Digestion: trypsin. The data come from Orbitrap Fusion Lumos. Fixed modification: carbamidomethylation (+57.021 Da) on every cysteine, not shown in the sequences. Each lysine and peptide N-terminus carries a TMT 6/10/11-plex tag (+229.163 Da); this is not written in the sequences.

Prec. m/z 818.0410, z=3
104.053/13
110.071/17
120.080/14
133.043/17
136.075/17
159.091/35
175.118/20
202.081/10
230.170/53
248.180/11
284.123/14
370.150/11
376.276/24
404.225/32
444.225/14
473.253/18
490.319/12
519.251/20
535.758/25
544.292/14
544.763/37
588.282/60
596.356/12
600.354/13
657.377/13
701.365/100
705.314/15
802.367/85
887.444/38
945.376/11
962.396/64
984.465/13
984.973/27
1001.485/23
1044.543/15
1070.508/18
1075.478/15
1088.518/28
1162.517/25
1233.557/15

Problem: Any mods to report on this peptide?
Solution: No.

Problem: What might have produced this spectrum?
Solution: {"NEDLWNSMASICPADDTQR": "confident, 99%"}

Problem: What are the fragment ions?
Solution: b4 = 701.37 | y7 = 802.37 | y8 = 962.40 | b3 = 588.28 | intact tag = 230.17 | b5 = 887.44 | immonium W = 159.09 | y3 = 404.23 | b7 = 1088.52 | y10 = 1162.52 | b6 = 1001.49 | y4 = 519.25 | y1 = 175.12 | b7-H2O = 1070.51 | b2 = 473.25 | immonium C(cam) = 133.04 | y6 = 705.31 | y11 = 1233.56 | y9 = 1075.48 | internal PAD = 284.12 | b6-NH3 = 984.47 | immonium M = 104.05 | y8-NH3 = 945.38 | internal NS = 202.08

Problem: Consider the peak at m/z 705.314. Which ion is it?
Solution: It is y6 at m/z 705.314: the last 6 residues (ADDTQR), charge 1+.